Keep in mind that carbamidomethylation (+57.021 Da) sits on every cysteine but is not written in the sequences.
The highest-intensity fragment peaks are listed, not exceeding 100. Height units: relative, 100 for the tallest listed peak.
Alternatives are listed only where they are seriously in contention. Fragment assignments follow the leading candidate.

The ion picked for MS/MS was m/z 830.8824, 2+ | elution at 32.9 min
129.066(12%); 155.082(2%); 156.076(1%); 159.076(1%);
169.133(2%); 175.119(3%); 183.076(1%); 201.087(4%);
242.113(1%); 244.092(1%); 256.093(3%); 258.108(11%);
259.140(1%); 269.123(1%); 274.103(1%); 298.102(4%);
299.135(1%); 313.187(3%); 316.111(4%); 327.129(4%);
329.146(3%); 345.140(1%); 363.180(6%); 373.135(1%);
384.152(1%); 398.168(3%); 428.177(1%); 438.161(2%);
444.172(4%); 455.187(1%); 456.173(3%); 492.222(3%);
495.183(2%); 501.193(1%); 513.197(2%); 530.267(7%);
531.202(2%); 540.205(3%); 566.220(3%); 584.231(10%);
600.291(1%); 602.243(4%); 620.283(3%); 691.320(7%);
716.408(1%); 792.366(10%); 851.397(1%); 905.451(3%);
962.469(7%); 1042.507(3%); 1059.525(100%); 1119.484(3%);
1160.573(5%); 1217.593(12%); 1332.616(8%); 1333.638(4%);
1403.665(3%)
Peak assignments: 175.119 (y1 +R) | 363.180 (y3 +GM) | 492.222 (y4 +E) | 620.283 (y5 +Q) | 691.320 (y6 +A) | 792.366 (y7 +T) | 905.451 (y8 +L) | 962.469 (y9 +G) | 1059.525 (y10 +P) | 530.267 (y10++) | 1160.573 (y11 +T) | 1217.593 (y12 +G) | 1332.616 (y13 +D) | 1403.665 (y14 +A) | 129.066 (b2 +GA) | 258.108 (b3 +E) | 329.146 (b4 +A) | 444.172 (b5 +D) | 501.193 (b6 +G) | 602.243 (b7 +T) | 1042.507 (y10-NH3) | 600.291 (y12-H2O++) | 584.231 (b7-H2O) | 851.397 (b10-H2O) | 155.082 (internal-PG) | 159.076 (internal-GT) | 183.076 (internal-AE-H2O) | 201.087 (internal-AE) | 244.092 (internal-ADG) | 256.093 (internal-DGT-H2O) | 274.103 (internal-DGT) | 298.102 (internal-EAD-H2O) | 316.111 (internal-EAD) | 345.140 (internal-ADGT) | 373.135 (internal-EADG)
Putative IDs:
#1 GAEADGTPGLTAQEGMR, 99%
Mods: none
Elemental formula: C66H109N21O27S
Precursor error: -1.2 ppm
Matched intensity: 84%
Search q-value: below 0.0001
Order not shown by the fragments: G1-A2, G15-M16

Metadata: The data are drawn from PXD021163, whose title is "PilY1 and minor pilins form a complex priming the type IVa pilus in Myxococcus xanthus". The material is from Myxococcus xanthus DK 1622. The sample: strain: DK1622 derivative. The proteins had been digested by trypsin. The spectra were recorded on Q Exactive.